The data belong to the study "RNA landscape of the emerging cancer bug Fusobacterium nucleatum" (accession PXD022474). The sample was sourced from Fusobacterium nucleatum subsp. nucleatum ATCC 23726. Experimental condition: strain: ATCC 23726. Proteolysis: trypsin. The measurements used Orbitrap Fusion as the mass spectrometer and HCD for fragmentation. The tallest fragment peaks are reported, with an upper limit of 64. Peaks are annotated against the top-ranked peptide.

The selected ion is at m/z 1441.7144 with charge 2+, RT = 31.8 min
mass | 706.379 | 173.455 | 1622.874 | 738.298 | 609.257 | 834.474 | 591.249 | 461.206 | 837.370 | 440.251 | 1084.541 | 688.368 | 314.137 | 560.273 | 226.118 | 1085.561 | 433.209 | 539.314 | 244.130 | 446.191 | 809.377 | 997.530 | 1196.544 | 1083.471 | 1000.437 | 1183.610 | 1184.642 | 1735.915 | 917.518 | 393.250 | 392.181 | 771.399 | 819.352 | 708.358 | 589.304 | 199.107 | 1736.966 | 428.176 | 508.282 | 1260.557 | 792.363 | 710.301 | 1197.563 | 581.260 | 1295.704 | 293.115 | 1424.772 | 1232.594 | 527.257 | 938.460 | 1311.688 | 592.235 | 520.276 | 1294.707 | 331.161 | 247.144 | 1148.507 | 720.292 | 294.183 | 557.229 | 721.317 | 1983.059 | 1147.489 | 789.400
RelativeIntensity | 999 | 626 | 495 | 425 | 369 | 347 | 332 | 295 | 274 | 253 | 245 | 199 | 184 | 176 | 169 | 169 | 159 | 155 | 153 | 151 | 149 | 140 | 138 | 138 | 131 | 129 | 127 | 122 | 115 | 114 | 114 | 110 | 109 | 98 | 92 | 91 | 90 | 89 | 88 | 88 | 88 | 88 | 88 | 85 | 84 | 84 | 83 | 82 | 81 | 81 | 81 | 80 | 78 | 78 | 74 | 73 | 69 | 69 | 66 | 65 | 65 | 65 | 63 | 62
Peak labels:
393.250,y(3)
508.282,y(4)
706.379,y(6)
834.474,y(7)
997.530,y(8)
1311.688,y(11)
1424.772,y(12)
1622.874,y(14)
446.191,b(4)
609.257,b(5)
738.298,b(6)
837.370,b(7)
1000.437,b(8)
1260.557,b(10)
688.368,y(6)-H2O
428.176,b(4)-H2O
591.249,b(5)-H2O
592.235,b(5)-NH3
720.292,b(6)-H2O
819.352,b(7)-H2O
1083.471,b(9)-CH4SO
1196.544,b(10)-CH4SO
721.317,b(12)-NH3^2
581.260,a(5)
710.301,a(6)
199.107,internal PT
244.130,internal N[Deamidated]K
247.144,internal FV
293.115,internal YE
314.137,internal PTD
331.161,internal SN[Deamidated]K
392.181,internal YEV
440.251,internal PTLQ
461.206,internal PTDF
520.276,internal KYEV
560.273,internal PTDFV
Possible sequences:
  DSN[Deamidated]KYEVYM[Oxidation]LPTLQVSYKPTDFVK, high
Precursor mass error: +1.6 ppm | Cleavages seen: 13 of 23 | Source protein: Major outer membrane protein (HMPREF0397_1003, D5RCR8) | Observed mass: 2881.414 Da | Order not shown by the fragments: D1-K4, M9-L10, P11-T12, Q14-S16, P19-T20, F22-K24